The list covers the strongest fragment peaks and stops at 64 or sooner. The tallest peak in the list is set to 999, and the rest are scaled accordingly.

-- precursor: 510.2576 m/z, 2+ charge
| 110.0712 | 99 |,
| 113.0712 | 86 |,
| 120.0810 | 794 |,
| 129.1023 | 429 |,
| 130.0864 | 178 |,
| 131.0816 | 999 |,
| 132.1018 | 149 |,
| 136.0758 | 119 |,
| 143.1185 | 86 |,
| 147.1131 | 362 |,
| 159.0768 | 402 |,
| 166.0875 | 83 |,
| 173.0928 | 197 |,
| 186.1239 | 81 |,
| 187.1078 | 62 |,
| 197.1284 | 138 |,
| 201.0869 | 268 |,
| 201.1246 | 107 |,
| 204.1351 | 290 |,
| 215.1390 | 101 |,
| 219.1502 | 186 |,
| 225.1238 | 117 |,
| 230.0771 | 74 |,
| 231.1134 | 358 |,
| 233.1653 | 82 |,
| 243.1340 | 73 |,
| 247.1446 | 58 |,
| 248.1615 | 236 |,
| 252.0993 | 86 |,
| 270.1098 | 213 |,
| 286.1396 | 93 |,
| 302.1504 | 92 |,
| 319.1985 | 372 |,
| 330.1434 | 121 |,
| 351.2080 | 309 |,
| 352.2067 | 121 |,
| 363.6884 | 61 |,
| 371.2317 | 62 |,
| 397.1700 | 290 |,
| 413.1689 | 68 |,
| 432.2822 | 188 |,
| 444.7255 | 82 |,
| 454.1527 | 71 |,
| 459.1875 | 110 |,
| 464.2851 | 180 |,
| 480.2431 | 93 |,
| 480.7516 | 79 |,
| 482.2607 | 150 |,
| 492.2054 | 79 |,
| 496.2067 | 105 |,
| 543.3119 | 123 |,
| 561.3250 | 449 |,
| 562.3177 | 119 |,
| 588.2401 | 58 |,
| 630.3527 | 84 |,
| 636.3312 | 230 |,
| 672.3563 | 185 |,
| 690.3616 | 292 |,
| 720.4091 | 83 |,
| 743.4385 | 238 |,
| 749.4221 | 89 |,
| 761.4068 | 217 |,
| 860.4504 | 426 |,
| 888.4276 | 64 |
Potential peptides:
* (pyro)-QFAEEIATK	almost certain, 99%
Cleavages seen: 7 of 8
Taxon: Danio rerio
Observed mass: 1018.501 Da
Order not shown by the fragments: Q1-F2
Peak identities: immonium F at 120.08 | y1-H2O at 129.10 | y1-NH3 at 130.09 | y1 at 147.11 | a2 at 231.11 | y2 at 248.16 | a3 at 302.15 | y3 at 319.20 | b3 at 330.14 | y4 at 432.28 | b4 at 459.19 | y5-H2O at 543.31 | y5 at 561.33 | y6-H2O at 672.36 | y6 at 690.36 | y7 at 761.41

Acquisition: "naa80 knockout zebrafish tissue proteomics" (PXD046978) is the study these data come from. This sample is of Danio rerio origin. The sample: material: gut; genotype: wild type. Digestion of the proteins employed trypsin. The fragmentation method was HCD, and the measurements were made on Orbitrap Exploris 480.